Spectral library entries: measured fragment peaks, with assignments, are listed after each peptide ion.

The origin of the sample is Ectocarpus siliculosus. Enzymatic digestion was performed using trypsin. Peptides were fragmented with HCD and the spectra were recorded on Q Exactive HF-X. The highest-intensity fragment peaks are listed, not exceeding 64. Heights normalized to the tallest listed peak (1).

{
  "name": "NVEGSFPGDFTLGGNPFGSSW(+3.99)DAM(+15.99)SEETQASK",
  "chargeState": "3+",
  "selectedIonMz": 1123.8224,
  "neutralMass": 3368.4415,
  "mz": [234.145,270.108,302.148,305.181,343.161,389.183,417.174,433.240,469.203,487.213,500.213,518.223,534.288,588.278,599.244,616.272,617.268,631.303,634.284,663.330,666.287,699.352,745.343,781.312,792.373,814.368,842.375,859.392,879.404,907.393,930.389,939.396,962.434,1026.438,1033.473,1097.479,1103.523,1106.554,1133.484,1148.498,1151.506,1192.510,1212.503,1246.581,1247.566,1264.590,1305.590,1336.593,1360.089,1368.591,1376.623,1402.585,1425.614,1475.686,1489.609,1492.666,1562.692,1569.669,1576.648,1633.666,1691.730,1813.790,1877.792,1879.754],
  "rel_int": [0.35,0.13,0.12,0.44,0.23,0.17,0.14,0.20,0.24,0.16,0.14,0.14,0.44,0.14,0.18,0.37,0.24,0.15,0.22,0.32,0.14,0.11,0.11,0.15,0.21,0.12,0.15,0.56,0.64,0.23,0.19,1.00,0.14,0.32,0.21,0.40,0.14,0.12,0.13,0.15,0.15,0.27,0.49,0.12,0.18,0.11,0.15,0.18,0.17,0.35,0.20,0.21,0.17,0.12,0.34,0.22,0.22,0.18,0.24,0.56,0.22,0.15,0.43,0.13],
  "annotation": ["y2","internal-PGD","internal-FPG","y3","b3","internal-GSFP","internal-FPGD","y4","b5-H2O","b5","","internal-PGDFT","y5","","","b6-H2O","","","b6","y6","internal-PFGSSW(+3.99)","","","","y7","","","","y8","y17-CH4SO++","y17-H2O++","y17++","","y9","y10-CH4SO","y10","","","b11-H2O","","b11","","y11","b12-H2O","b12-NH3","b12","","y26-CH4SO++","y26-NH3++","y26++","","y12","y13-CH4SO","","y13","b15","","y30-H2O++","y14","y15","","y17-CH4SO","y17",""]
}
Confidence: 90%

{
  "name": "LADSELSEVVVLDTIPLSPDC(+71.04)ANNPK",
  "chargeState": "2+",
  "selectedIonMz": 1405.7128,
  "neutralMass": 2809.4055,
  "mz": [244.165,330.165,358.207,472.252,498.216,516.230,543.290,601.319,611.301,629.315,645.311,686.255,696.271,698.328,714.273,716.343,717.333,728.383,732.298,744.377,760.333,813.348,825.434,827.368,831.372,845.386,859.402,869.380,912.408,916.470,926.444,929.412,940.463,944.456,958.475,983.423,999.433,1016.444,1025.516,1029.510,1043.525,1071.552,1124.585,1142.594,1156.605,1208.575,1209.557,1226.582,1255.658,1339.667,1440.717,1453.733,1471.754,1537.724,1538.743,1555.743,1651.816,1668.826,1767.901,1816.797,1817.741,1866.974,1966.045,2182.109],
  "rel_int": [0.04,0.02,0.02,0.03,0.03,0.05,0.02,0.02,0.02,0.05,0.02,0.02,0.02,0.02,0.02,0.02,0.10,0.02,0.03,0.02,0.02,0.03,0.02,0.06,0.05,0.09,0.03,0.02,0.04,0.02,0.07,0.21,0.02,0.18,0.02,0.07,0.02,0.13,0.06,0.04,0.16,0.02,0.04,0.13,0.02,0.03,0.07,1.00,0.05,0.10,0.10,0.03,0.02,0.02,0.02,0.18,0.02,0.19,0.14,0.02,0.02,0.10,0.03,0.02],
  "annotation": ["y2","internal-SEL","y3","y4","b5-H2O","b5","y5","a6","b6-H2O","b6","","internal-PDC(+71.04)ANN","","b7-H2O","","b7","y6","","","","","","","","","b8","","","","","b9-H2O","y8","","b9","","","","y9","b10-H2O","","b10","","b11-H2O","b11","","y11-H2O","y11-NH3","y11","","y12","y13","b14-H2O","b14","y14-H2O","","y14","y15-NH3","y15","y16","","","y17","y18","y20"]
}
Confidence: 90%

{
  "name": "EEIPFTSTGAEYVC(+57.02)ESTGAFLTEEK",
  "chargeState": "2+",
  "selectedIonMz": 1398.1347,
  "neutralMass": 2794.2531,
  "mz": [212.103,217.133,231.097,241.081,245.128,258.145,259.092,276.156,328.165,346.176,354.166,356.146,372.178,387.188,397.187,405.197,415.194,433.207,444.282,470.185,498.234,506.246,516.245,534.254,583.271,604.259,619.329,620.325,644.304,662.318,699.334,717.344,766.398,773.346,774.338,791.357,804.374,837.435,894.453,954.421,995.503,1035.470,1053.489,1082.535,1194.555,1195.533,1203.553,1211.579,1212.559,1214.021,1269.092,1270.072,1325.579,1354.590,1371.610,1470.678,1633.744,1762.789,1833.825,1890.855,1991.875,2078.923,2179.960,2424.058],
  "rel_int": [0.08,0.30,0.13,0.11,0.29,0.11,0.51,0.18,0.27,0.49,0.08,0.07,0.13,0.13,0.08,0.16,0.14,0.15,0.11,0.23,0.11,0.53,0.16,0.08,0.12,0.13,0.41,0.08,0.09,0.16,0.08,0.10,0.45,0.13,0.08,0.32,0.08,0.15,0.43,0.25,0.30,0.08,0.23,0.49,0.11,0.12,0.21,0.26,0.82,0.10,0.09,0.08,0.08,0.10,1.00,0.59,0.61,0.36,0.21,0.52,0.28,0.40,0.24,0.31],
  "annotation": ["","internal-PF-CO","a2","b2-H2O","internal-PF","y2-H2O","b2","y2","internal-PFT-H2O","internal-PFT","b3-H2O","","b3","y3-H2O","","y3","","internal-PFTS","","","","y4","","internal-PFTST","","","y5","","","","b6-H2O","b6","y6","","","","b7","y7","y8","","y9","","","y10","y11-NH3","","y22-H2O++","y11","y22++","","y23++","","b12","y12-NH3","y12","y13","y14","y15","y16","y17","y18","y19","y20",""]
}
Confidence: 99%

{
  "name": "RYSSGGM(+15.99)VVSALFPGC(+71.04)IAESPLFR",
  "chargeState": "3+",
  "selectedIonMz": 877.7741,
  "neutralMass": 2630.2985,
  "mz": [224.103,240.134,260.144,272.163,301.133,329.128,337.187,378.162,414.213,427.696,442.210,463.234,477.230,487.254,497.726,511.740,520.745,532.325,547.259,556.261,575.329,608.283,612.807,619.358,630.824,642.296,666.342,704.360,748.400,755.312,803.475,813.427,819.436,854.383,932.523,953.452,975.541,1005.463,1022.478,1040.481,1041.499,1047.523,1083.531,1106.566,1107.585,1111.522,1132.611,1160.594,1163.585,1196.611,1224.607,1260.642,1279.682,1298.626,1299.645,1307.680,1309.666,1331.678,1343.675,1371.676,1407.708,1520.796,1678.859,1679.891],
  "rel_int": [0.04,0.04,0.03,0.03,0.05,0.11,0.06,0.08,0.03,0.13,0.04,0.03,0.17,0.05,0.03,0.17,0.09,0.10,0.18,0.04,0.02,0.03,0.04,0.18,0.25,0.03,0.03,0.09,0.14,0.15,0.03,0.03,0.31,0.19,0.15,0.07,0.03,0.03,0.04,0.04,0.03,0.03,0.03,0.08,0.05,0.28,0.03,0.06,0.15,0.05,0.24,1.00,0.07,0.03,0.03,0.11,0.04,0.04,0.09,0.30,0.16,0.03,0.04,0.03],
  "annotation": ["","","","internal-SAL","","internal-PGC(+71.04)","","b7++","","b8++","internal-PGC(+71.04)I","","b9++","","","b10-H2O++","b10++","y4","b11-H2O++","b11++","","b6","b12++","y5","y11++","internal-PGC(+71.04)IAE","","y12++","y6","b7","","","y7","b8","y8","b9","","","b10-H2O","b10","b20-H2O++","b11-CH4SO","a11","y9","","b11","","","y10","a12","b12","y11","","","","b13-CH4SO","","","a13","b13","y12","y13","y15",""]
}
Confidence: 90%